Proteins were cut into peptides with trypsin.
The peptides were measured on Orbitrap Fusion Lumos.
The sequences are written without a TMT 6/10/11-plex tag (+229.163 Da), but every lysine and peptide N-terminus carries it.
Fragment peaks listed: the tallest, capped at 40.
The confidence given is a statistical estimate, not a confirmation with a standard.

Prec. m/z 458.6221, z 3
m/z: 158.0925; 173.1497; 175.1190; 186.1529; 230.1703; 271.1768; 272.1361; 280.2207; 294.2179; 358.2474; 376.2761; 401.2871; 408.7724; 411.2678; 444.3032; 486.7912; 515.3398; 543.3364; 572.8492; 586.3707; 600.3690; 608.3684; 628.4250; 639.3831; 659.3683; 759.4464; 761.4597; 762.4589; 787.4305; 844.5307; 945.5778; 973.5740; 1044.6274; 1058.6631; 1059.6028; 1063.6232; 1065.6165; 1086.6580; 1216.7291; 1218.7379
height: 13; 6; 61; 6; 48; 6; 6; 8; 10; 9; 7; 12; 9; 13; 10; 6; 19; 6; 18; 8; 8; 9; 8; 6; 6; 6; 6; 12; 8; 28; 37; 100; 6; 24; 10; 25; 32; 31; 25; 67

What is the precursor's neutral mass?
1372.844 Da, the result of (m/z minus 1.00728) times 3.

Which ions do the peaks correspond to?
ion	m/z
y1 +R	175.12
y3 +LL	401.29
y5 +EE	659.37
y6 +Q	787.43
b1²⁺ +K	294.22
b2²⁺ +Q	358.25
b3 +E	844.53
b4 +E	973.57
b5 +L	1086.66
b6²⁺ +L	600.37
y1-NH3	158.09
y2-NH3	271.18
a4	945.58
a5	1058.66
cleaved tag	230.17

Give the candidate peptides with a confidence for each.
KQEELLR
Estimated probability: 0.99
Also possible: nothing close

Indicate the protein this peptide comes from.
GYF domain-containing protein (A0A8C0PQ18), residues 857 to 863 (not unique: other genes encoding it, 5).

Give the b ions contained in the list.
b1, b2, b3, b4, b5 and b6.

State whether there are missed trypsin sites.
Yes, 1: after K1.